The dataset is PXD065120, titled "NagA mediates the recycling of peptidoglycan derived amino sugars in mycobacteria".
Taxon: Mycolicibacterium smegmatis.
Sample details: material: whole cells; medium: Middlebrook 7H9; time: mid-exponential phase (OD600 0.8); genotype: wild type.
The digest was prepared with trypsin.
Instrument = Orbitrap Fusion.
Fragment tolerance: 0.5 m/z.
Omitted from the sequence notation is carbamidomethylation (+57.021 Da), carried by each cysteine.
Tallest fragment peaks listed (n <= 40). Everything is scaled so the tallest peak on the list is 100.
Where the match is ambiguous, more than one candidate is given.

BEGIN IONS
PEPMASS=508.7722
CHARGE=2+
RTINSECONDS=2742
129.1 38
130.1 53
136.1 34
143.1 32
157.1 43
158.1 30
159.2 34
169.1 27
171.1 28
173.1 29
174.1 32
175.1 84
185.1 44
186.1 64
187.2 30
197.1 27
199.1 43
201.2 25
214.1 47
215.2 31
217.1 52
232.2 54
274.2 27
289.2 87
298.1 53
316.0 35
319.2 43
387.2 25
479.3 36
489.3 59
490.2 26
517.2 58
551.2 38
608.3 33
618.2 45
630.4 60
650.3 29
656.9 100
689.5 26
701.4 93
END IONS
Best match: DTVAILDNR
Match probability: 99%
Mass error: +0.0 ppm | Explained intensity: 33% | Cleavages seen: 6 of 8 | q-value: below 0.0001
Matched peaks: y1 (175.1); y2 (289.2); y4 (517.2); y5 (630.4); y6 (701.4); b2 (217.1); b4 (387.2); y1-H2O (157.1); b2-H2O (199.1); b3 or y5²⁺ (316.0)